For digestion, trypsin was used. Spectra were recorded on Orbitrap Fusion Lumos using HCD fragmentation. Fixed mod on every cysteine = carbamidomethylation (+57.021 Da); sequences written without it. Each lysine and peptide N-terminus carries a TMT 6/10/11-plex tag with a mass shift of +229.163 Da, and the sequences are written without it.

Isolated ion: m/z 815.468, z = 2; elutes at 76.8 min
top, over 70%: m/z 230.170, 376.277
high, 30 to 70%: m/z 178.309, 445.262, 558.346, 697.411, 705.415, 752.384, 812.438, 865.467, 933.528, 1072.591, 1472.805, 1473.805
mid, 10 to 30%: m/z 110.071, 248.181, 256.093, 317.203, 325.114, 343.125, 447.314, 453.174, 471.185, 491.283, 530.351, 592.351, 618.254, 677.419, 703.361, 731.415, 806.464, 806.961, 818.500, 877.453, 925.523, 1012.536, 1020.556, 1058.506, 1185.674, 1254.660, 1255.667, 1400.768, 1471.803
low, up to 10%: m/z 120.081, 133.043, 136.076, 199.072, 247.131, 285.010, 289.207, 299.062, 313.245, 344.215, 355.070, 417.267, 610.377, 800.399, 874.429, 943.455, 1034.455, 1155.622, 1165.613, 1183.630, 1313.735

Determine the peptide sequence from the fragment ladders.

Neutral precursor mass: 1628.921 Da, from m/z 815.468 at charge 2+.

The y series is read from the C-terminus and starts from water plus a proton (19.018):
y1 376.277: +357.259 = K(+229.16)
y2 447.314: +71.037 = A
y3 610.377: +163.063 = Y
y4 697.411: +87.034 = S
y5 812.438: +115.027 = a mass that would fit D
y6 925.523: +113.085 = L/I
y7 1072.591: +147.068 = F
y8 1185.674: +113.083 = L/I
y9 1313.735: +128.061 = Q
Taking the last y ion from MH+ leaves 316.19 = S with the terminal +229.16

b ladder (N-terminus first), start = proton (1.007):
b1 317.203: +316.196 = S with the terminal +229.16
b2 445.262: +128.059 = Q
b3 558.346: +113.084 = L/I
b4 705.415: +147.069 = F
b5 818.500: +113.085 = L/I
b6 933.528: +115.028 = a mass that would fit D
b7 1020.556: +87.028 = S
b8 1183.630: +163.074 = Y
b9 1254.660: +71.030 = A
Subtracting water and the last b ion from MH+: 357.26 = K(+229.16)

Result: SQLFL{115.028}SYAK, incomplete where a mass is shown. Any L could be I.

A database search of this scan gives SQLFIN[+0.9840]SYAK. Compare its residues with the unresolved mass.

- N[+0.9840]: calculated 115.027, observed 115.028
The peptide's calculated mass is 1628.918 Da.

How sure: 99%
Ions assigned: y1 376.277 | y2 447.314 | y3 610.377 | y4 697.411 | y5 812.438 | y6 925.523 | y7 1072.591 | y8 1185.674 | y9 1313.735 | b1 317.203 | b2 445.262 | b3 558.346 | b4 705.415 | b5 818.500 | b6 933.528 | b7 1020.556 | b8 1183.630 | b9 1254.660 | b8-H2O 1165.613 | a1 289.207 | a2 417.267 | a3 530.351 | a4 677.419 | a8 1155.622 | parent-H2O^2 806.464 | parent-NH3^2 806.961 | Imm-F 120.081 | Imm-Y 136.076 | whole tag 230.170 | b9 M+1 1255.667